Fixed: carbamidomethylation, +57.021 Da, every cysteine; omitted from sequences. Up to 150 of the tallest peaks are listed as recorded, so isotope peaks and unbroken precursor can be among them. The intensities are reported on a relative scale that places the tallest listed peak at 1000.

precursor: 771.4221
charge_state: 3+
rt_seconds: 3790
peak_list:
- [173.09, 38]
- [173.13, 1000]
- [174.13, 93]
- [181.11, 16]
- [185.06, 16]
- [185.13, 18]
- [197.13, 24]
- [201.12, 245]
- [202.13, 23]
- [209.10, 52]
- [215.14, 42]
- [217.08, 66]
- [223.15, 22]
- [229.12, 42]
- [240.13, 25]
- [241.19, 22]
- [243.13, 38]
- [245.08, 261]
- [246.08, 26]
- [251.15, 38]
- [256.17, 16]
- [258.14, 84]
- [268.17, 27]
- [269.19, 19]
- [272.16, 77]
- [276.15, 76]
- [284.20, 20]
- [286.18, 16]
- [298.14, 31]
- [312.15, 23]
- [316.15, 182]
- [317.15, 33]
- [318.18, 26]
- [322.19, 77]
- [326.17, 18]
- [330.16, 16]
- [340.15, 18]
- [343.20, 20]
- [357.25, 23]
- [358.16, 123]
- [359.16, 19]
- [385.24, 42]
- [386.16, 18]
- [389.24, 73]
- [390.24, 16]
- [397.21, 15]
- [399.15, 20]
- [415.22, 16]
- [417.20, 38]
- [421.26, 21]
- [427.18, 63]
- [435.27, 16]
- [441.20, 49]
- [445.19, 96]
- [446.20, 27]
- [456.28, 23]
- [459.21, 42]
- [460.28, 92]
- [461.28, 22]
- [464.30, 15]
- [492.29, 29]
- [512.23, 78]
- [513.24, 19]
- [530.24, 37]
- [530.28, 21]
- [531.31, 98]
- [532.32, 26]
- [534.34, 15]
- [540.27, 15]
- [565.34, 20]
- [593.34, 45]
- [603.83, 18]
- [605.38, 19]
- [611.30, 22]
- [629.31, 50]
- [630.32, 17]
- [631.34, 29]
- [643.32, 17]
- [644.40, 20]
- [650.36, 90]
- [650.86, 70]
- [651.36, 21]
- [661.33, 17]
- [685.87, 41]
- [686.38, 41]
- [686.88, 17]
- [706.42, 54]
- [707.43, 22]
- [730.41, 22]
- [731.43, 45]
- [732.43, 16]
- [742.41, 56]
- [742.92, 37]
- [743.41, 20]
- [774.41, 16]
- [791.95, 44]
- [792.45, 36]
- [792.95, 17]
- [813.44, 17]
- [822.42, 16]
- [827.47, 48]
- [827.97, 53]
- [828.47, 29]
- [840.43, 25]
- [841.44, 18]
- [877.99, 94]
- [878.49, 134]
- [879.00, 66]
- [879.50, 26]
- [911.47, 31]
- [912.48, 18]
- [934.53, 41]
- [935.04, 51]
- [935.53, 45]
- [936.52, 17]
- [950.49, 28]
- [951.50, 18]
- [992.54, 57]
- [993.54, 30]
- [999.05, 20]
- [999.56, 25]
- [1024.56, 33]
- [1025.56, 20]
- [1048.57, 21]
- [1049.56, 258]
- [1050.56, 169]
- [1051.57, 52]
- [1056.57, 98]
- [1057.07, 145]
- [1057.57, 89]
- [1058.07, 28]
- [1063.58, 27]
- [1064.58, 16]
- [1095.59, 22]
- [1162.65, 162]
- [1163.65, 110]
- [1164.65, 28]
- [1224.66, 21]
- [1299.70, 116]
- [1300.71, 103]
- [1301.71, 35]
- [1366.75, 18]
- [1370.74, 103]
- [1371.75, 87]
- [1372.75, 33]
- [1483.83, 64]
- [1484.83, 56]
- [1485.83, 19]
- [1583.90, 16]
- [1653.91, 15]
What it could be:
- SIDELTAVIAHLGGGFSIAALEK - 0.99
Molecular formula: C104H170N26O33 | Monoisotopic mass: 2311.2424 Da | Mass error: +0.9 ppm | Matched intensity: 82% | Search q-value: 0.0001 | Measured neutral mass: 2311.244 Da | Order not shown by the fragments: S1-I2, E22-K23
Peak labels:
a2 173.13
int. DE 245.08
y11 1049.56
b2 201.12
b3 316.15
y11 13C 1050.56
y12 1162.65
y21^2+ 13C 1057.07
y8 878.49
int. IDE 358.16
y13 1299.70
y12 13C 1163.65
y13 13C 1300.71
y14 1370.74
y21^2+ 1056.57
y5 531.31
b4 445.19
y18^2+ 877.99
a2 13C 174.13
y4 460.28
y13^2+ 650.36
y21^2+ 13C2 1057.57
y14 13C 1371.75
y2-H2O 258.14
int. IAH 322.19
int. TAV 272.16
y2 276.15
y3 389.24
y13^2+ 13C 650.86
int. DE-CO 217.08
y15 1483.83
b4-H2O 427.18
y10 992.54
y15^2+ 742.41
y15 13C 1484.83
y17^2+ 13C 827.97
int. AH 209.10
y11 13C2 1051.57
y19^2+ 13C 935.04
y17^2+ 827.47
y7 731.43
y16^2+ 791.95
int. LTAV 385.24
int. LT 215.14
int. DELT 459.21
int. ID 229.12
y19^2+ 934.53
y14^2+ 685.87
y14^2+ 13C 686.38
int. HL 251.15
int. EL 243.13
a4 417.20
int. TA 173.09
y15^2+ 13C 742.92
y16^2+ 13C 792.45
y13 13C2 1301.71
y14 13C2 1372.75
b3 13C 317.15
b3-H2O 298.14
y10 13C 993.54
y17^2+ 13C2 828.47
y21^2+ 13C3 1058.07
y12 13C2 1164.65
b4 13C 446.20
int. LTA-H2O 268.17
int. DE 13C 246.08
y5 13C 532.32
y8 13C 879.50
y20^2+ 13C 999.56
int. LT-H2O 197.13
b2 13C 202.13
int. HL-CO 223.15
y4 13C 461.28
int. VIAH 421.26
y13^2+ 13C2 651.36
y20^2+ 999.05
y6 644.40
y15^2+ 13C2 743.41
int. AVI 284.20
int. SIAA 343.20
y15 13C2 1485.83
int. IDE 13C 359.16
int. IDE-H2O 340.15
int. IA 185.13
y14^2+ 13C2 686.88
y16^2+ 13C2 792.95
y3 13C 390.24
int. IAHL 435.27
int. IAA 256.17
y7 13C 732.43
int. LTA 286.18
int. ELTA 415.22
int. AH-CO 181.11
b5-H2O 540.27

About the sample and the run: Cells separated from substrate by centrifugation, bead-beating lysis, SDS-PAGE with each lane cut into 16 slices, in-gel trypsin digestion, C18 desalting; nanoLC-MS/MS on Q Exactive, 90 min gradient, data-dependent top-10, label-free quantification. Sample details: organism: SEM1b microbial consortium (Ruminiclostridium thermocellum, Coprothermobacter proteolyticus, Methanothermobacter thermautotrophicus and others); material: cells from culture; medium: spruce cellulose medium; time: 13 h. The enzyme used for digestion was trypsin. Recorded with HCD fragmentation (instrument: Q Exactive).